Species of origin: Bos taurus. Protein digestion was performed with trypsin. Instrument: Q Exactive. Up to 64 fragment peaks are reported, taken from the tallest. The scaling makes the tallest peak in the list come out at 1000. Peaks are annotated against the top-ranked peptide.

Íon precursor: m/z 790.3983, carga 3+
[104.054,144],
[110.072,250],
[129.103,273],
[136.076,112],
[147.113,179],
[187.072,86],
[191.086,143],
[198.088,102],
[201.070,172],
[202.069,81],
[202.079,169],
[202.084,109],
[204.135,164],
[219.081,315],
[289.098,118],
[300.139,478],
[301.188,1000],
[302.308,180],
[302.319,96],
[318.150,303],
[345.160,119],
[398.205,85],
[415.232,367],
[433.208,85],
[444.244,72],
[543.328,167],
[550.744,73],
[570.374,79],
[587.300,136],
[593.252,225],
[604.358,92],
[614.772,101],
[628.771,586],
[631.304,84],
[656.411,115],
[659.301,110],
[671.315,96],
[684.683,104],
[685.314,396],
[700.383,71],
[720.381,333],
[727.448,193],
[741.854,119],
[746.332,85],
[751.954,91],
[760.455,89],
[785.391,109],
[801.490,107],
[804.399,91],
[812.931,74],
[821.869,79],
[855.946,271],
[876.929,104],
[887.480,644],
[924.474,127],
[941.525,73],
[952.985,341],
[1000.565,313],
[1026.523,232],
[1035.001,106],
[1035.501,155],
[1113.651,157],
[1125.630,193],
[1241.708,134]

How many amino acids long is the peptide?
23 residues in total.

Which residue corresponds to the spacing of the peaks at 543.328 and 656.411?
The interval measures 113.083 and matches leucine or isoleucine (L/I), residue mass 113.084.

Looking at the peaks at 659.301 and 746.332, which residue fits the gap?
For a gap of 87.031, the match is serine (S), with residue mass 87.032.

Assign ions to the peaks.
147.11 = y1 +K | 204.14 = y2 +G | 301.19 = y3 +P | 415.23 = y4 +N | 543.33 = y5 +K | 656.41 = y6 +L | 727.45 = y7 +A | 887.48 = y8 +C[Carbamidomethyl] | 444.24 = y8^2 | 1000.57 = y9 +I | 1113.65 = y10 +L | 1241.71 = y12 +GA | 855.95 = y17^2 | 924.47 = y18^2 +H | 952.99 = y19^2 +G | 1026.52 = y20^2 +F | 684.68 = y20^3 | 219.08 = b2 +MS | 318.15 = b3 +V | 659.30 = b6 +FGH | 746.33 = b7 +S | 593.25 = b12^2 | 628.77 = b13^2 +A | 685.31 = b14^2 +L | 741.85 = b15^2 +I | 821.87 = b16^2 +C[Carbamidomethyl] | 1035.00 = b20^2 | 129.10 = y1-H2O | 398.21 = y4-NH3 | 201.07 = b2-H2O | 300.14 = b3-H2O | 191.09 = a2 | 631.30 = a6 | 345.16 = int. IC[Carbamidomethyl]A | 104.05 = Imm-M | 110.07 = Imm-H | 1035.50 = b20^2 isotope

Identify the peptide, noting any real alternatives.
MSVFGHSMGGHGALIC[Carbamidomethyl]ALKNPGK (prob. 99%)